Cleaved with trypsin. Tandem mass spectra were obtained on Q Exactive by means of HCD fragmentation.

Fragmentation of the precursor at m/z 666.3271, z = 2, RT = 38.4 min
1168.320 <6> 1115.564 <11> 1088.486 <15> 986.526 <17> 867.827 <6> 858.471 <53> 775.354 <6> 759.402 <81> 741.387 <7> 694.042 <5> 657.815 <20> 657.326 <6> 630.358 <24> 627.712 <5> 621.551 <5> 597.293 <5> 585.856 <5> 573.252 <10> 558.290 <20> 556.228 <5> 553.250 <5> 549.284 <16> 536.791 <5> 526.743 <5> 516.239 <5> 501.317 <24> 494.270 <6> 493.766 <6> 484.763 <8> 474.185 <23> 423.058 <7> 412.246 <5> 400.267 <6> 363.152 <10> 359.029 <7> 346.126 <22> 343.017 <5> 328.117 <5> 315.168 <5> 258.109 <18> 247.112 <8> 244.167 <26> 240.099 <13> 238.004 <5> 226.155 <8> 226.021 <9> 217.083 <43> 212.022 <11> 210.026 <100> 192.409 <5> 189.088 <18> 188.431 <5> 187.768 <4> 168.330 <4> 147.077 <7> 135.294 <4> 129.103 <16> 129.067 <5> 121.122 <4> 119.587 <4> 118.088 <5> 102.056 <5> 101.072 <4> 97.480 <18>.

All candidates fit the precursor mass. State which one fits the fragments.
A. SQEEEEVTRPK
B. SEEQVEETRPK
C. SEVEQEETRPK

B fits best. Series b and y, matched ions: 6 for A, 15 for B and 10 for C.

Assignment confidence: 99%
Peak identities: 244.167 [y2] | 400.267 [y3] | 501.317 [y4] | 630.358 [y5] | 759.402 [y6] | 858.471 [y7] | 986.526 [y8] | 493.766 [y8++] | 1115.564 [y9] | 558.290 [y9++] | 217.083 [b2] | 346.126 [b3] | 474.185 [b4] | 573.252 [b5] | 1088.486 [b9] | 129.103 [y1-H2O] | 226.155 [y2-H2O] | 741.387 [y6-H2O] | 484.763 [y8-H2O++] | 549.284 [y9-H2O++] | 328.117 [b3-H2O] | 556.228 [b5-NH3] | 189.088 [a2] | 657.326 [prec-H2O++] | 657.815 [prec-NH3++] | 240.099 [int. EQ-H2O] | 258.109 [int. EQ] | 516.239 [int. EETR] | 101.072 [imm. Q] | 102.056 [imm. E] | 494.270 [y8++ iso1]